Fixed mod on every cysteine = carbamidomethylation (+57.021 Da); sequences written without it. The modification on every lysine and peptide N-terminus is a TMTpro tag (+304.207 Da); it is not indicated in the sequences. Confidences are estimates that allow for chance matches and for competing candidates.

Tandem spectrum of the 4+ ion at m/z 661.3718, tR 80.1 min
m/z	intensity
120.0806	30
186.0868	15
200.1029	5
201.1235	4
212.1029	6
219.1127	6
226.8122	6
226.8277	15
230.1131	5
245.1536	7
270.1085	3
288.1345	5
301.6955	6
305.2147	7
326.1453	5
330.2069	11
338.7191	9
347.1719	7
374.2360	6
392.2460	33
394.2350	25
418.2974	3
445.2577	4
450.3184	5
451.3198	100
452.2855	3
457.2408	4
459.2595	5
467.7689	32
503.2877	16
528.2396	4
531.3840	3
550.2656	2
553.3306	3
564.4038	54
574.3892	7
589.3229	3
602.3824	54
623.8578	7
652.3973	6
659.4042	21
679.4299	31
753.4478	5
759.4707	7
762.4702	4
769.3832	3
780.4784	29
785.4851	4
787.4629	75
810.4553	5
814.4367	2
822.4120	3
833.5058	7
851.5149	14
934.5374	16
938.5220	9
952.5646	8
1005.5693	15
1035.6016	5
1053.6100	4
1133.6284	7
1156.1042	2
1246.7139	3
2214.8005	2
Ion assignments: 120.08 is imm(F), 186.09 is int. GQ, 200.10 is int. AQ, 212.10 is int. TQ-H2O, 219.11 is int. FA, 230.11 is int. TQ, 305.21 is intact tag, 347.17 is int. QFA, 392.25 is b1, 451.32 is y1, 564.40 is y2, 574.39 is a3, 602.38 is b3, 659.40 is b4, 679.43 is y3, 759.47 is a5, 762.47 is y4-H2O, 780.48 is y4, 787.46 is b5, 810.46 is y13-H2O^2, 833.51 is y5-H2O, 851.51 is y5, 934.54 is b6, 952.56 is y6, 1005.57 is b7, 1035.60 is y7-H2O, 1053.61 is y7, 1133.63 is b8, 1246.71 is b9
Sequence: SPLGQFAQLGGTQTTATDLK
Confidence in the match: 99%
PTMs: only the fixed ones
Molecular formula: C104[13C]14H194N26[15N]4O37
Error: +0.3 ppm
Intensity explained: 71%
Bonds covered: 15 of 19
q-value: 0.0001
Protein match: Uncharacterized protein (Bd1797, Q6MM47)
Taxon: Bdellovibrio bacteriovorus

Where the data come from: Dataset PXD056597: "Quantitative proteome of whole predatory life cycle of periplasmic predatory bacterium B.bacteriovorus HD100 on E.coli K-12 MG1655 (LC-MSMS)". Sampled organism(s): Bdellovibrio bacteriovorus HD100. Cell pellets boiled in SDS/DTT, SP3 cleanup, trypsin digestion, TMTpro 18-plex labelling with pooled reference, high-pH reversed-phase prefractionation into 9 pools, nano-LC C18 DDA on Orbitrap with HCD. Experimental condition: strain: HD100 and K-12 MG1655; material: cell pellet; genotype: wild type; medium: Ca/HEPES buffer. Protein cleavage by trypsin. Spectrometer: Orbitrap Fusion Lumos.